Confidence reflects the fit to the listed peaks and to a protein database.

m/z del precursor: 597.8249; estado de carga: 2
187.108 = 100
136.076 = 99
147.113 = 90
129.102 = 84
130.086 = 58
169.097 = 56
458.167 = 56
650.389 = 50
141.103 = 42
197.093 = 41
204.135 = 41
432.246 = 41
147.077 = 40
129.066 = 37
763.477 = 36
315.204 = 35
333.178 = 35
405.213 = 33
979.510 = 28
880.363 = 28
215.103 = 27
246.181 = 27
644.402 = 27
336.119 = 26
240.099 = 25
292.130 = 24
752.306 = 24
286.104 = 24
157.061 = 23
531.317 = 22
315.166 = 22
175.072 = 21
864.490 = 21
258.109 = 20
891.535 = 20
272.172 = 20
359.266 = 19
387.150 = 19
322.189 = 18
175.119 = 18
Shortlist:
#1 SSEQLYQIVK, probability 99%
Theoretical neutral mass: 1193.6292 Da
Precursor error: +5.1 ppm
Share of listed intensity explained: 42%
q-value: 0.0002
Residues whose order the peaks leave open: Y6-Q7
Annotated peaks:
y1 147.113
y2 246.181
y3 359.266
y5 650.389
y6 763.477
y7 891.535
b2 175.072
y1-H2O 129.102
y1-NH3 130.086
b2-H2O 157.061
b3-H2O 286.104
a2 147.077
internal-QLY 405.213
imm Y 136.076

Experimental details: Source organism: Bombyx mori. Recorded for this sample: material: whole animal; time: egg, freshly laid (white); stage: egg. Digest: trypsin. Fragmentation: HCD; instrument: Orbitrap Exploris 480.